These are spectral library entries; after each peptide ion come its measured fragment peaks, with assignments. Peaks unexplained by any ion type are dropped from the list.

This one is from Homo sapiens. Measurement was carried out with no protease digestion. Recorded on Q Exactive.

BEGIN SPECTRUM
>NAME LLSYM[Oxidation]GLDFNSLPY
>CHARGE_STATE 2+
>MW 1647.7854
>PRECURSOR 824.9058
peak_mz,I,assignment
120.078,0.029,Imm-F
136.076,0.015,Imm-Y
182.081,0.018,y1
199.180,0.022,a2
227.175,0.017,b2
279.134,1.000,y2
296.197,0.011,b3-H2O
318.149,0.010,internal M[Oxidation]GL
380.125,0.010,internal SYM[Oxidation]-H2O
398.136,0.016,internal SYM[Oxidation]
433.173,0.022,internal M[Oxidation]GLD
511.219,0.017,internal LSYM[Oxidation]
624.306,0.017,b5
663.317,0.020,b6-H2O
681.328,0.027,b6
891.434,0.019,b8-H2O
909.443,0.056,b8
1056.508,0.018,b9
1152.538,0.013,b10-H2O
1170.552,0.029,b10
1193.583,0.013,b11-CH4SO
1239.565,0.080,b11-H2O
1257.593,0.027,b11
1353.644,0.014,b12-NH3
END SPECTRUM
Match probability: 0.99

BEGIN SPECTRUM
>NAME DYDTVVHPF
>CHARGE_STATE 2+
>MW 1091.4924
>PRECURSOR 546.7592
peak_mz,I,assignment
136.076,0.469,Imm-Y
166.087,0.096,y1
251.103,1.000,a2
263.139,0.229,y2
279.097,0.159,b2
316.151,0.045,internal DTV
336.204,0.059,internal VVH
382.188,0.118,y3-H2O
394.125,0.045,b3
400.198,0.121,y3
437.251,0.077,internal TVVH
477.163,0.044,b4-H2O
499.266,0.073,y4
598.336,0.135,y5
699.383,0.115,y6
796.397,0.048,y7-H2O
814.410,0.308,y7
END SPECTRUM
Match probability: 0.99

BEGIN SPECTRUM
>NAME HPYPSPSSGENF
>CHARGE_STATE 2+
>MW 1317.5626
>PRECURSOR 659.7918
peak_mz,I,assignment
120.078,0.992,Imm-F
136.076,0.296,Imm-Y
166.087,0.428,y1
235.119,0.360,b2
262.117,0.142,y2-H2O
263.103,0.381,y2-NH3
280.131,0.458,y2
380.172,0.449,b3-H2O
398.183,0.159,b3
564.260,0.378,b5-H2O
582.268,0.446,b5
748.335,0.453,b7-H2O
766.349,0.378,b7
806.342,0.243,y8-H2O
853.379,0.471,b8
910.406,0.594,b9
1021.433,0.344,b10-H2O
1039.445,1.000,b10
1136.469,0.479,b11-NH3
1153.485,0.852,b11
END SPECTRUM
Match probability: 0.99

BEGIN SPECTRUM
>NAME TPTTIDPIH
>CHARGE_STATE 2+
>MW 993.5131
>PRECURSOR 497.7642
peak_mz,I,assignment
156.076,1.000,y1
171.113,0.377,a2
181.098,0.233,b2-H2O
199.108,0.354,b2
282.147,0.182,b3-H2O
366.213,0.391,y3
447.240,0.143,y8(2+)
481.241,0.190,y4
594.322,0.145,y5
695.375,0.470,y6
END SPECTRUM
Match probability: 0.99

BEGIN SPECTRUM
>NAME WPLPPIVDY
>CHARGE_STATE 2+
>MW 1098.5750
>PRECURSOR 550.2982
peak_mz,I,assignment
136.076,0.771,Imm-Y
182.081,1.000,y1
256.146,0.087,a2
279.097,0.131,y2-H2O
284.142,0.104,b2
297.108,0.574,y2
308.197,0.394,internal PLP
397.223,0.294,b3
407.266,0.373,internal PPIV
494.271,0.458,b4
522.292,0.771,internal PPIVD
591.328,0.188,b5
676.422,0.286,a6
704.414,0.862,b6
775.487,0.271,a7
803.482,0.310,b7
918.512,0.228,b8
END SPECTRUM
Match probability: 0.90
Runners-up: PWLPPIVDY 0.05

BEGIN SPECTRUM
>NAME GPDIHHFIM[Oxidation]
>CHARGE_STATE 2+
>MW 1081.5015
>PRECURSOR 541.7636
peak_mz,I,assignment
127.087,0.166,a2
166.053,1.000,y1
270.109,0.270,b3
279.138,0.120,y2
520.251,0.098,b5
563.262,0.164,y4
657.304,0.240,b6
700.320,0.160,y5
776.386,0.405,a7
804.380,0.648,b7
889.465,0.461,a8
917.465,0.311,b8
928.431,0.182,y7
1025.496,0.121,y8
1082.510,0.193,precursor
END SPECTRUM
Match probability: 0.99